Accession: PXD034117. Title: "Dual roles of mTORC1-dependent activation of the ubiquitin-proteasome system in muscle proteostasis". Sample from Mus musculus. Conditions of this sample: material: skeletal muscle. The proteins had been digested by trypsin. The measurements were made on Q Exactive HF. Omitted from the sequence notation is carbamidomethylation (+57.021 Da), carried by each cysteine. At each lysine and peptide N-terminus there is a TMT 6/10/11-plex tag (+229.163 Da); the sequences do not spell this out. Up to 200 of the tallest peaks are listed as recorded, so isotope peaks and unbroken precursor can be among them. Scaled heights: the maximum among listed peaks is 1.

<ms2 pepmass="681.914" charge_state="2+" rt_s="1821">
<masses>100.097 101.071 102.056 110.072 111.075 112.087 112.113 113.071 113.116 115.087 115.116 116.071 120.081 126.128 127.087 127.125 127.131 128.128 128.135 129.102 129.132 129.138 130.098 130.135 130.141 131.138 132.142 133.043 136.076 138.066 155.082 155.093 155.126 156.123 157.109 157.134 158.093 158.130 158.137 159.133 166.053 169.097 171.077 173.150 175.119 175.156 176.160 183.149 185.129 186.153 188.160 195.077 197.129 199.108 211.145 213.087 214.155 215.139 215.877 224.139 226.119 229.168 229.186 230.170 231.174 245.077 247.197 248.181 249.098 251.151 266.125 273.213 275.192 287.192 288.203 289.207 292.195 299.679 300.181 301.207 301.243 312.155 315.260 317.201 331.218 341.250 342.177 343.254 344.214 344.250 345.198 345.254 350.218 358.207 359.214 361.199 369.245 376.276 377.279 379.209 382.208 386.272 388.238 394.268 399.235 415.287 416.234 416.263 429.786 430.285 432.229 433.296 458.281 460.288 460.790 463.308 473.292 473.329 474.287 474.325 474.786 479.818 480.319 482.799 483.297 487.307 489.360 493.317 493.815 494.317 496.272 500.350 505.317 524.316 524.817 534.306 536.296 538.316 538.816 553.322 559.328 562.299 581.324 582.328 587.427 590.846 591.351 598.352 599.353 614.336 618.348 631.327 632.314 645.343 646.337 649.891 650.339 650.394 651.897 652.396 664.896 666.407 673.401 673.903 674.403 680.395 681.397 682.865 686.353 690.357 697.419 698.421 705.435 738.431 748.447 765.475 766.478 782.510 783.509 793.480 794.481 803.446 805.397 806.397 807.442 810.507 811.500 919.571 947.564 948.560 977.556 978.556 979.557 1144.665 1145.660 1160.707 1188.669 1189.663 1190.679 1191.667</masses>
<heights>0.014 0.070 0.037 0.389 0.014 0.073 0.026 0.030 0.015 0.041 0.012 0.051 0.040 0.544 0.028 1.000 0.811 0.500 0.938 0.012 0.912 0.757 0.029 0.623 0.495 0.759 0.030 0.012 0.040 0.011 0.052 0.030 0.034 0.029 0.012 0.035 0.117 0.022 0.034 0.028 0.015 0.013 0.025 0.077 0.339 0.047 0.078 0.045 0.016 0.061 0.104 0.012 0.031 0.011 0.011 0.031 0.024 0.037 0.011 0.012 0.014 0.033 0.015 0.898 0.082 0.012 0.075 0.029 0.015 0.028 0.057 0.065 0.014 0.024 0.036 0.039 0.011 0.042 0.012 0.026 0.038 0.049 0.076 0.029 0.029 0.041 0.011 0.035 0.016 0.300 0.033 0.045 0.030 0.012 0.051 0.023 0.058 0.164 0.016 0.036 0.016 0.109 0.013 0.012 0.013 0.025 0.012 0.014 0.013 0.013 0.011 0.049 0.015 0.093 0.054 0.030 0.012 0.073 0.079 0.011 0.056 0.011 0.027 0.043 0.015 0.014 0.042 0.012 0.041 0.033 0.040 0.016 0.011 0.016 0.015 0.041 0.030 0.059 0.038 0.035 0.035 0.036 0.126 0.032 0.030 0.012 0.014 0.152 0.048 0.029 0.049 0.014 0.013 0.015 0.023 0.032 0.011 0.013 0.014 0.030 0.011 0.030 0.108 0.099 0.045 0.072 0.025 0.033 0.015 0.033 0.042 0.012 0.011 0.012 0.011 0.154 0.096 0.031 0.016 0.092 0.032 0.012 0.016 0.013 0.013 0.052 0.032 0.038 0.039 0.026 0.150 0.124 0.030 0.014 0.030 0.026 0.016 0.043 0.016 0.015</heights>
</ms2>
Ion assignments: 175.119: y1 | 288.203: y2 | 416.263: y3 | 553.322: y4 | 666.407: y5 | 765.475: y6 | 977.556: y8 | 386.272: b1 | 598.352: b3 | 697.419: b4 | 810.507: b5 | 947.564: b6 | 474.287: b6++ | 538.316: b7++ | 157.109: y1-H2O | 158.093: y1-NH3 | 399.235: y3-NH3 | 536.296: y4-NH3 | 748.447: y6-NH3 | 581.324: b3-NH3 | 793.480: b5-NH3 | 782.510: a5 | 919.571: a6 | 673.401: precursor-NH3++ | 312.155: internal-PDV | 350.218: internal-VLH | 379.209: internal-LHQ | 562.299: internal-PDVLH | 690.357: internal-PDVLHQ | 101.071: Q immonium | 110.072: H immonium | 112.087: R-NH3 immonium | 230.170: whole tag | 126.128: reporter ion | 127.125: reporter ion | 127.131: reporter ion | 128.128: reporter ion | 128.135: reporter ion | 129.132: reporter ion | 129.138: reporter ion | 130.135: reporter ion | 130.141: reporter ion | 131.138: reporter ion | 111.075: H immonium M+1 | 132.142: reporter ion M+1 | 231.174: whole tag M+1 | 474.786: b6++ M+1 | 538.816: b7++ M+1 | 582.328: b3-NH3 M+1 | 599.353: b3 M+1 | 673.903: precursor-NH3++ M+1 | 674.403: precursor-NH3++ M+2 | 698.421: b4 M+1 | 766.478: y6 M+1 | 783.509: a5 M+1 | 794.481: b5-NH3 M+1 | 948.560: b6 M+1 | 978.556: y8 M+1 | 979.557: y8 M+2
Candidates:
- RPDVLHQLR - 99%
Chemical formula: C57[13C]4H104N19[15N]O15; Matched intensity: 73%; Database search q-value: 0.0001; Protein match: Complement factor D (Cfd, P03953); Species: Mus musculus